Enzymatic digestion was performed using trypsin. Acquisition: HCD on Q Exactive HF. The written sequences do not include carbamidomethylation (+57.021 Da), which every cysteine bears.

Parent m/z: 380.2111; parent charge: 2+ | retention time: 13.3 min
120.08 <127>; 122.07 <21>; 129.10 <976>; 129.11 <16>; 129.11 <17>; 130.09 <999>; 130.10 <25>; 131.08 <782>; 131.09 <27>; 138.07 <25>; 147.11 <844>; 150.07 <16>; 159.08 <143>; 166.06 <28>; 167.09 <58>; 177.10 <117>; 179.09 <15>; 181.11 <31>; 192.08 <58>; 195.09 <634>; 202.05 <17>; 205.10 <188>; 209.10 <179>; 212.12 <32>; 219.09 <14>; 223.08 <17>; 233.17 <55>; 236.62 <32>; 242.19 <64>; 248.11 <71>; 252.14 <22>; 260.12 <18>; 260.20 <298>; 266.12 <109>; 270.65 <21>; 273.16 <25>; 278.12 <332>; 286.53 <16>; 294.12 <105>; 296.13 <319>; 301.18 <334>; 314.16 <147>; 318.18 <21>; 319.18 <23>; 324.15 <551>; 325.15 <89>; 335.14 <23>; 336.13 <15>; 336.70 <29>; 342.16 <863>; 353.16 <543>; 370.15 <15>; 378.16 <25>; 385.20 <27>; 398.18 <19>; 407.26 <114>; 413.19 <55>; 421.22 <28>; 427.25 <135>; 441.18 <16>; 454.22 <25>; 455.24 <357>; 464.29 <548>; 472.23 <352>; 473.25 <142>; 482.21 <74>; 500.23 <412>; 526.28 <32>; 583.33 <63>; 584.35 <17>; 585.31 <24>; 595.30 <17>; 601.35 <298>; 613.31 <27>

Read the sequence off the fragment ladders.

The precursor at m/z 380.2111 with charge 2+ has a neutral mass of 758.408 Da.

y ladder as read from the C-terminus, with water plus a proton (19.018) as the base:
y1 147.11: +128.09 = K
y2 260.20: +113.09 = L/I
y3 407.26: +147.06 = F
y4 464.29: +57.03 = G
y5 601.35: +137.06 = H
From the end of the y ladder to the whole peptide (MH+): 158.06 = a gap, perhaps A + S, or G + T

b series, N-terminal end first, starting from the mass of a proton (1.007):
b2 159.08: +158.07 = a gap, perhaps A + S, or G + T
b3 296.13: +137.05 = H
b4 353.16: +57.03 = G
b5 500.23: +147.07 = F
b6 613.31: +113.08 = L/I
Final b -> MH+ less water: 128.09 = K

What the steps support is [158.07 Da]HGFLK; they leave the rest open. Any L could be I.

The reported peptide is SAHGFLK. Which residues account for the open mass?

Gap 158.07 -> SA (158.069)
Whole peptide: calculated 758.408 Da, measured 758.408.

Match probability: 99%
Ions assigned: 120.08 imm. F | 129.10 y1-H2O | 130.09 y1-NH3 | 131.08 a2 | 147.11 y1 | 159.08 b2 | 167.09 int. HG-CO | 177.10 int. GF-CO | 181.11 int. AH-CO | 195.09 int. HG | 205.10 int. GF | 209.10 int. AH | 242.19 y2-H2O | 260.20 y2 | 266.12 int. AHG | 278.12 b3-H2O | 296.13 b3 | 301.18 y5 2+ | 318.18 int. GFL | 335.14 b4-H2O | 336.70 y6 2+ | 342.16 int. HGF | 353.16 b4 | 407.26 y3 | 413.19 int. AHGF | 455.24 int. HGFL | 464.29 y4 | 472.23 a5 | 482.21 b5-H2O | 500.23 b5 | 585.31 a6 | 595.30 b6-H2O | 601.35 y5 | 613.31 b6